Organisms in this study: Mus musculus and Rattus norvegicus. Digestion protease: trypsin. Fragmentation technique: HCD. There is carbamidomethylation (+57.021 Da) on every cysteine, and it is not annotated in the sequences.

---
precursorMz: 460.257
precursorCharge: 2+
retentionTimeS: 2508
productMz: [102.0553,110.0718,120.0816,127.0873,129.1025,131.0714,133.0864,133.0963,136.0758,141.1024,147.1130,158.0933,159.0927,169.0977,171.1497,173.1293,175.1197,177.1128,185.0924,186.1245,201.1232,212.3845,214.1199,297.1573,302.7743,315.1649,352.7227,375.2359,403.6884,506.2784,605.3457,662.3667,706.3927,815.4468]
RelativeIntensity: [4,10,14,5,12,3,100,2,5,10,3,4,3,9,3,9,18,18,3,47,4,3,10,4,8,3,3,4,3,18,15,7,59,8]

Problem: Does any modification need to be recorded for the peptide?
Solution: No modifications to list.

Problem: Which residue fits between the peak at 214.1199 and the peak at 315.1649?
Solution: With a residue mass of 101.0477, threonine (T) matches the gap of 101.0450.

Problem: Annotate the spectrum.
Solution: 158.0933 (y_1-NH3) | 173.1293 (int(VT-CO)) | 175.1197 (y_1) | 186.1245 (a_2) | 201.1232 (int(VT)) | 214.1199 (b_2) | 297.1573 (b_3-H2O) | 315.1649 (b_3) | 375.2359 (y_3) | 506.2784 (y_4) | 605.3457 (y_5) | 706.3927 (y_6)

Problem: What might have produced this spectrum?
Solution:
- NVTVMSLR (secure)

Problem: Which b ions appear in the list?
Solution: b2 and b3.